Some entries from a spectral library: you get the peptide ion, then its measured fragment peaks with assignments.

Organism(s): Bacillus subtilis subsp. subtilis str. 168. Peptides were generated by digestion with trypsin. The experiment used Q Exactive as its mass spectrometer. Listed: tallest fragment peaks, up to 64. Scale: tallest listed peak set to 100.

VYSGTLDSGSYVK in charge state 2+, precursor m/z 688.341
mass=120.081;height=2.04
mass=120.524;height=1.70
mass=129.102;height=9.75 = y1-H2O
mass=130.086;height=2.91 = y1-NH3
mass=136.076;height=100.00 = Y immonium
mass=147.113;height=6.24 = y1
mass=157.097;height=1.62
mass=175.119;height=3.40
mass=192.069;height=3.67
mass=197.127;height=3.15 = internal TL-H2O
mass=201.124;height=1.94 = internal LD-CO
mass=209.741;height=1.93
mass=211.983;height=8.62
mass=215.140;height=6.37 = internal TL
mass=223.107;height=3.49 = internal YS-CO
mass=224.041;height=28.59
mass=228.098;height=1.95 = internal SGT-H2O
mass=229.117;height=5.44 = internal LD
mass=229.474;height=1.99
mass=235.144;height=61.87 = a2
mass=246.109;height=2.62 = internal SGT
mass=246.180;height=3.28 = y2
mass=248.023;height=2.09
mass=248.085;height=1.85
mass=251.102;height=4.40 = internal YS
mass=263.139;height=14.75 = b2
mass=315.987;height=2.36
mass=411.061;height=2.28
mass=496.634;height=1.99
mass=640.327;height=10.86 = y6
mass=755.359;height=9.01 = y7
mass=861.444;height=3.99
mass=862.452;height=5.62
mass=865.648;height=2.11
mass=868.436;height=7.97 = y8
mass=969.484;height=3.98 = y9
mass=1026.509;height=10.80 = y10
mass=1095.520;height=2.36 = y11-H2O
mass=1113.546;height=23.63 = y11
mass=1146.611;height=2.07
Confidence: secure

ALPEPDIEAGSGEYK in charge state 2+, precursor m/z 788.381
mass=145.696;height=3.59
mass=147.113;height=5.34 = y1
mass=157.134;height=28.00 = a2
mass=185.092;height=5.39 = internal PD-CO
mass=185.128;height=4.65 = b2
mass=199.108;height=60.21 = internal PE-CO
mass=199.875;height=3.34
mass=201.124;height=3.39
mass=211.868;height=17.25
mass=211.891;height=3.66
mass=213.087;height=15.61 = internal PD
mass=224.040;height=4.85
mass=227.102;height=76.51 = internal PE
mass=258.508;height=3.77
mass=282.182;height=5.64 = b3
mass=310.176;height=10.81 = y2
mass=314.527;height=3.54
mass=326.172;height=6.85 = internal PDI
mass=392.368;height=3.33
mass=455.213;height=7.32 = internal EPDI
mass=640.298;height=10.00 = y6
mass=711.335;height=15.59 = y7
mass=840.368;height=7.76 = y8
mass=953.453;height=10.30 = y9
mass=1165.535;height=100.00 = y11
mass=1166.524;height=27.98
mass=1391.647;height=11.00 = y13
mass=1392.615;height=3.88
Confidence: secure

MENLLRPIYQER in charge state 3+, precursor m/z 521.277
mass=102.055;height=9.83 = E immonium
mass=104.053;height=100.00 = M immonium
mass=110.071;height=11.63
mass=112.087;height=7.12 = R-NH3 immonium
mass=120.081;height=21.46
mass=122.060;height=7.42
mass=129.102;height=33.81
mass=130.086;height=11.76
mass=136.076;height=28.59 = Y immonium
mass=138.091;height=15.95
mass=147.113;height=29.27
mass=149.045;height=9.52
mass=155.117;height=6.76
mass=157.133;height=17.49
mass=167.055;height=16.65
mass=170.063;height=27.00
mass=171.149;height=18.81
mass=175.119;height=66.70 = y1
mass=183.149;height=8.42 = internal PI-CO
mass=185.092;height=10.19
mass=185.128;height=14.49
mass=185.166;height=11.00
mass=188.074;height=60.01
mass=192.069;height=49.76
mass=197.164;height=8.96
mass=199.145;height=7.33
mass=200.140;height=23.79 = internal NL-CO
mass=201.124;height=10.74
mass=210.980;height=16.74
mass=211.144;height=8.69 = internal PI
mass=213.087;height=8.37
mass=228.134;height=11.49 = internal NL
mass=233.095;height=85.21 = a2
mass=244.093;height=9.89 = internal EN
mass=253.166;height=9.91
mass=256.165;height=9.20
mass=261.091;height=39.60 = b2
mass=291.191;height=13.72
mass=299.060;height=55.42
mass=299.172;height=6.71
mass=301.060;height=50.88
mass=346.974;height=10.05
mass=375.133;height=7.89 = b3
mass=417.034;height=14.93
mass=421.244;height=20.87
mass=455.222;height=6.85
mass=481.265;height=8.18 = y7^2
mass=483.220;height=13.13
mass=496.285;height=18.08
mass=537.802;height=11.72 = y8^2
mass=565.258;height=7.06
mass=582.287;height=6.99
mass=594.347;height=8.94 = y9^2
mass=595.276;height=7.82
mass=609.373;height=47.05
mass=629.396;height=9.41
mass=707.381;height=8.68 = y11-NH3^2
mass=715.894;height=43.87 = y11^2
mass=744.421;height=14.27
mass=805.422;height=53.71 = y6
mass=841.479;height=48.54
mass=944.487;height=7.20 = y7-NH3
mass=1284.706;height=6.76 = y10-NH3
mass=1301.734;height=98.73 = y10
Confidence: secure

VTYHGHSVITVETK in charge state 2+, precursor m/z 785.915
mass=110.072;height=44.24 = H immonium
mass=129.103;height=31.32 = y1-H2O
mass=130.087;height=13.35 = y1-NH3
mass=136.076;height=26.55 = Y immonium
mass=147.113;height=40.19 = y1
mass=148.077;height=9.82
mass=173.129;height=9.39 = a2
mass=195.088;height=17.72 = internal HG
mass=201.124;height=12.78 = b2
mass=210.472;height=100.00
mass=224.042;height=43.77
mass=248.161;height=93.22 = y2
mass=291.652;height=9.84
mass=359.195;height=27.83 = y3-H2O
mass=476.275;height=11.97 = y4
mass=539.278;height=12.60 = b10-H2O^2
mass=558.266;height=9.29 = b5
mass=577.324;height=13.39 = y5
mass=604.322;height=16.04 = y11^2
mass=863.414;height=12.79 = b8-H2O
mass=881.424;height=16.95 = b8
mass=1013.567;height=13.34 = y9
mass=1070.591;height=30.83 = y10
mass=1323.688;height=16.41 = b12
Confidence: secure